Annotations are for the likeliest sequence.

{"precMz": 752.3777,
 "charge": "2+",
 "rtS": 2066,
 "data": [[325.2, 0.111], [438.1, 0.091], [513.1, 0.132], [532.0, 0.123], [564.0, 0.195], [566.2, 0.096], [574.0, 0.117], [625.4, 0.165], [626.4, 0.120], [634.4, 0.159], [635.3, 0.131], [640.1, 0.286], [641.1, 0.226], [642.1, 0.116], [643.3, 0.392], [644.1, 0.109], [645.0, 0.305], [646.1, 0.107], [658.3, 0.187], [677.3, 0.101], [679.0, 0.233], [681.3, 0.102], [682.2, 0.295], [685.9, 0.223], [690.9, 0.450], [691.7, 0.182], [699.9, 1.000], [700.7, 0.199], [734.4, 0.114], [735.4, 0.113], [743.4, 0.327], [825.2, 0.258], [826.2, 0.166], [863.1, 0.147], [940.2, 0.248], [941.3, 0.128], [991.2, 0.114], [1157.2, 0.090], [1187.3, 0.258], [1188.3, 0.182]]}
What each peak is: 564.0 (y_5) | 679.0 (y_6 +D) | 863.1 (y_8 +IA) | 991.2 (y_9 +Q) | 1187.3 (y_11 +PV) | 658.3 (y_12++ +K) | 513.1 (b_5) | 641.1 (b_6 +Q) | 825.2 (b_8 +IA) | 940.2 (b_9 +D) | 1157.2 (b_11 +C(+57.02)G) | 643.3 (b_12++ +Q) | 699.9 (b_13++ +L) | 743.4 (precursor-H2O++) | 642.1 (b_6 isotope) | 826.2 (b_8 isotope) | 941.3 (b_9 isotope) | 1188.3 (y_11 isotope)
Likeliest peptide: TSKPVQIADC(+57.02)GQLS
Chance of being right: 99%
Next best: none close
Elemental formula: C62H106N18O23S | Intensity explained: 54% | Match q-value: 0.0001 | Neutral mass: 1502.741 Da | Residues the ladder does not order: T1-S2, P4-V5, I7-A8, C10-G11

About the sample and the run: Digest: trypsin. Fragmentation | CID. Fragment tolerance: 0.5 m/z.